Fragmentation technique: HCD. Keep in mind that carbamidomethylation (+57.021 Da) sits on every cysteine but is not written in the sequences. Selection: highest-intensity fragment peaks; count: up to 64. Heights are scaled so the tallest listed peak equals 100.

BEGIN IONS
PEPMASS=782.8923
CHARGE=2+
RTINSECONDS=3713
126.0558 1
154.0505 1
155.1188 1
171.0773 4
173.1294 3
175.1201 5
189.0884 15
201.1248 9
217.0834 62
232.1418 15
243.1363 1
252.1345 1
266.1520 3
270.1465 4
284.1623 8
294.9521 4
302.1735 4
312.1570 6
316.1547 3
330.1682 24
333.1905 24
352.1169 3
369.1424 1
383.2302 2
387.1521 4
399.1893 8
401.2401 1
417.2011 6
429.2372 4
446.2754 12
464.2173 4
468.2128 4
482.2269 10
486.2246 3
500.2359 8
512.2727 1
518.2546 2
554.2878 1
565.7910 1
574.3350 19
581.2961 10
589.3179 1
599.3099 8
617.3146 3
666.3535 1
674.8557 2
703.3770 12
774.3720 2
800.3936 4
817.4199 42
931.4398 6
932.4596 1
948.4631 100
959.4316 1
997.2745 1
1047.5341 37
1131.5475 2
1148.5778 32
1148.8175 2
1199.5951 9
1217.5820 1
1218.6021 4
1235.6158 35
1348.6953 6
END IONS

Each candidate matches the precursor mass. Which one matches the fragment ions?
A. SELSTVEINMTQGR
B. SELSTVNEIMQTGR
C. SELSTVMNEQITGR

SELSTVMNEQITGR, candidate C. Totals of matched b and y ions: 13 for A, 14 for B and 18 for C.

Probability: 99%
Matched peaks:
| m/z | ion |
|---|---|
| 173.1294 | int. LS-CO |
| 175.1201 | y(1) |
| 189.0884 | a(2) |
| 201.1248 | int. LS |
| 217.0834 | b(2) |
| 232.1418 | y(2) |
| 243.1363 | int. EL |
| 302.1735 | a(3) |
| 312.1570 | b(3)-H2O |
| 330.1682 | b(3) |
| 333.1905 | y(3) |
| 399.1893 | b(4)-H2O |
| 401.2401 | int. LSTV |
| 417.2011 | b(4) |
| 446.2754 | y(4) |
| 500.2359 | b(5)-H2O |
| 518.2546 | b(5) |
| 565.7910 | y(10)-H2O²⁺ |
| 574.3350 | y(5) |
| 599.3099 | b(6)-H2O |
| 617.3146 | b(6) |
| 674.8557 | y(12)²⁺ |
| 703.3770 | y(6) |
| 774.3720 | precursor-NH3²⁺ |
| 800.3936 | y(7)-NH3 |
| 817.4199 | y(7) |
| 931.4398 | y(8)-NH3 |
| 948.4631 | y(8) |
| 1047.5341 | y(9) |
| 1131.5475 | y(10)-NH3 |
| 1148.5778 | y(10) |
| 1235.6158 | y(11) |
| 1348.6953 | y(12) |